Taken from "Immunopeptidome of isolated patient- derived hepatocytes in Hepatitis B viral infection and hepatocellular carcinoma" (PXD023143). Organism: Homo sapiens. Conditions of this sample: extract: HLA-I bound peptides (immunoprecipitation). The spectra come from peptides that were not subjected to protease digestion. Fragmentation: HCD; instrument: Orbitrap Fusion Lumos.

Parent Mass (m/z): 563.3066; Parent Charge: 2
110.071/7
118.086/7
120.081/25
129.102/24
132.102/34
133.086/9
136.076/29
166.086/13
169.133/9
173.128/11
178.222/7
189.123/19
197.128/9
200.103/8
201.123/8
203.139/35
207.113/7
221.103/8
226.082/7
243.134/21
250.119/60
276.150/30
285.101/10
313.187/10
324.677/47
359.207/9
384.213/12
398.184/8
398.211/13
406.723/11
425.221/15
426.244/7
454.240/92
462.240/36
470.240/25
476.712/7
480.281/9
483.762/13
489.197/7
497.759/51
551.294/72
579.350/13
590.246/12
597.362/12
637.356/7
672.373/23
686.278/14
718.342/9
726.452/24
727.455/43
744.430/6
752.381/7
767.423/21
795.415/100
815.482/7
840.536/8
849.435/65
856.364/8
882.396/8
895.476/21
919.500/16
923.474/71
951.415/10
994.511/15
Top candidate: RPAEPPFQAL
Posterior probability: 99%
Modified residues: none | Explained intensity: 54% | Cleavages seen: 6 of 9 | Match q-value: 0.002 | From protein: Uncharacterized protein C2orf72 (C2orf72, A6NCS6) | Residues the ladder does not order: R1-E4
Peak identities: 132.10 is y1, 203.14 is y2, 672.37 is y6, 454.24 is b4, 551.29 is b5, 276.15 is b5(2+), 324.68 is b6(2+), 795.42 is b7, 398.21 is b7(2+), 923.47 is b8, 462.24 is b8(2+), 994.51 is b9, 497.76 is b9(2+), 313.19 is y3-H2O, 426.24 is a4, 767.42 is a7, 895.48 is a8, 200.10 is int. QA, 470.24 is int. PPFQ, 120.08 is immonium F